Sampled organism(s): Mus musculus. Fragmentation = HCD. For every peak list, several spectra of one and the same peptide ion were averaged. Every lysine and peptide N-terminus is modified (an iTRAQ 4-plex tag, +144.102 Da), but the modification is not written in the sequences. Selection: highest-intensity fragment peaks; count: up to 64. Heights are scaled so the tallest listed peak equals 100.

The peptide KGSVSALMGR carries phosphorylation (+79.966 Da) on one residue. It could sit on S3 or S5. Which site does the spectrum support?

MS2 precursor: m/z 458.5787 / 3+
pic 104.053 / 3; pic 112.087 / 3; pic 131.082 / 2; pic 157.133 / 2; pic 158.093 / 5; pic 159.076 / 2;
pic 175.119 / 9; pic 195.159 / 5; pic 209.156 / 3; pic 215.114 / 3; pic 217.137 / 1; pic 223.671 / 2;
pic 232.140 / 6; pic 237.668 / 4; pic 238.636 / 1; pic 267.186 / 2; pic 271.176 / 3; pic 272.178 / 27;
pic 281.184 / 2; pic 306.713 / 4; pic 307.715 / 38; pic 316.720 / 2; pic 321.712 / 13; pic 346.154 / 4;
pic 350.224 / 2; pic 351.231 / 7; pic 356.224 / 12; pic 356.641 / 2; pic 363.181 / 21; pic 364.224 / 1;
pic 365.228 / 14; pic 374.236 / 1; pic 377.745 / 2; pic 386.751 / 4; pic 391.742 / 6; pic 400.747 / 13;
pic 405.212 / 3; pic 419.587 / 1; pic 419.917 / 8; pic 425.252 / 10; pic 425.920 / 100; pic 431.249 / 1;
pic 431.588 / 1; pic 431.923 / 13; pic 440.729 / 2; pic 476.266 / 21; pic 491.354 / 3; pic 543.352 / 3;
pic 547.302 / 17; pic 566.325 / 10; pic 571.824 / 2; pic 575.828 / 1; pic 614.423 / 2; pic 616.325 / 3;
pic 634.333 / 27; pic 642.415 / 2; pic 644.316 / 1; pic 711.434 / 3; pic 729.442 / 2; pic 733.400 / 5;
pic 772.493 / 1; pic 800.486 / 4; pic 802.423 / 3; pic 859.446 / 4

Evidence: y6 at 634.333 and y7 at 733.400. Fits S3. Does not fit S5. Position of the modification: S3. Written out: KGS(+79.97)VSALMGR.

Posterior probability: 99%
Fragment ions:
ion	m/z
p-H3PO4 3+	425.920
b3-H3PO4 2+	272.178
y6	634.333
y3	363.181
y4	476.266
y5	547.302
b5-H3PO4 2+	365.228
b4-H3PO4 2+	321.712
b6-H3PO4 2+	400.747
y1	175.119
y2	232.140
y7	733.400
y1-NH3	158.093
y3-NH3	346.154
b2 2+	237.668
y9-H3PO4	859.446
b6-H3PO4	800.486
y2-NH3	215.114
M immonium	104.053
y6-H2O	616.325
y8-H3PO4	802.423
b3-H3PO4	543.352
b1 2+	209.156
R-NH3 immonium	112.087
b5-H2O 2+	405.212
b4-H3PO4	642.415
int. SA-CO	131.082
b6-H2O 2+	440.729
int. SA	159.076
y4 2+	238.636